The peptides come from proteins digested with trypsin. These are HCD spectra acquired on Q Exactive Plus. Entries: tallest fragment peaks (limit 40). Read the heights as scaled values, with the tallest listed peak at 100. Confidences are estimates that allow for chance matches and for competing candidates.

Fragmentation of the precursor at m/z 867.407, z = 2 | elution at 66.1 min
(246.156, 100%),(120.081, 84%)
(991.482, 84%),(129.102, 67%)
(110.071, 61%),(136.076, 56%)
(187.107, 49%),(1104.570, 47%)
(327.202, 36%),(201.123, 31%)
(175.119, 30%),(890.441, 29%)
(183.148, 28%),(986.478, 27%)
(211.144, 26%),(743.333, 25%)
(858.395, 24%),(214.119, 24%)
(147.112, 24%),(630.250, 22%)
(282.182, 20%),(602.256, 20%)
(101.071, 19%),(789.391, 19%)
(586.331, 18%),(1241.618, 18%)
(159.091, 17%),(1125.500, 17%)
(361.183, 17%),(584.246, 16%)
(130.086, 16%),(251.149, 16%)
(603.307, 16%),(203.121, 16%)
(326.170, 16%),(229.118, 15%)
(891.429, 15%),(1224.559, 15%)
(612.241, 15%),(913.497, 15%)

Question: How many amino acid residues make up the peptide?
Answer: Number of residues: 14.

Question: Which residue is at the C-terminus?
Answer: The residue is arginine (R).

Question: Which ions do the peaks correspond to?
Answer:
y2	246.156
F immonium	120.081
y8	991.482
H immonium	110.071
y9	1104.570
y1	175.119
y7	890.441
b6	743.333
parent-H2O++	858.395
b5	630.250
a5	602.256
y6	789.391
y10	1241.618
W immonium	159.091
y3	361.183
HL internal	251.149
y5	603.307
b5-H2O	612.241

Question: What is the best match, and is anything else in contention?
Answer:
1. ETFN(+0.98)HLTTWLEDAR | highly likely

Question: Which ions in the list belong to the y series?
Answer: y1, y2, y3, y5, y6, y7, y8, y9 and y10.